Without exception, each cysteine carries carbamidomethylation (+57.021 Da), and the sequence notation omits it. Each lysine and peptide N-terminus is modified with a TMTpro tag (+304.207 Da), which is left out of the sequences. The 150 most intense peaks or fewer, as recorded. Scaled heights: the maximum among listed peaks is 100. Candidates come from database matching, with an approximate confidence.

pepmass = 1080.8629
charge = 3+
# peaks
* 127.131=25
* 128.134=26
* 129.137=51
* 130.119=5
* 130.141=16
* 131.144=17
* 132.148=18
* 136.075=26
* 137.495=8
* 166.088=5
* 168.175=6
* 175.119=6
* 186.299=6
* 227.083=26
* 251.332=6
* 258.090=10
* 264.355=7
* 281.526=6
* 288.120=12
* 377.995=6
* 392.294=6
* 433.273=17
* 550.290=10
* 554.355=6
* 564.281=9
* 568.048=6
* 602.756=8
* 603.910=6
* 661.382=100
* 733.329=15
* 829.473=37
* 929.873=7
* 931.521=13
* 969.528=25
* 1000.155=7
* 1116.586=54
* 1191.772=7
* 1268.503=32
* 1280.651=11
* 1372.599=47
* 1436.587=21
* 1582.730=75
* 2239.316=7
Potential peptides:
1. QLDPATGEYTLTPLPAPCVDTGM[Oxidation]GMER [0.45]
2. QLDPATGEYTLTPLPAPCVDTGMGM[Oxidation]ER [0.40]
Fragment matches for the leading candidate: 661.382 b3; 1582.730 y15-CH4SO; 1116.586 b8; 129.137 tag reporter; 1372.599 y13-CH4SO; 829.473 b5; 1268.503 y11; 128.134 tag reporter; 136.075 imm. Y; 127.131 tag reporter; 969.528 b7-H2O; 1436.587 y13; 132.148 tag reporter; 433.273 b1; 131.144 tag reporter; 130.141 tag reporter; 733.329 y7-CH4SO; 288.120 internal TGE; 258.090 internal PC; 175.119 y1

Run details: The digesting enzyme was trypsin. The measurements were made on Orbitrap Exploris 480. Multiply charged fragments may be listed at their singly charged m/z, since the data were charge-deconvoluted.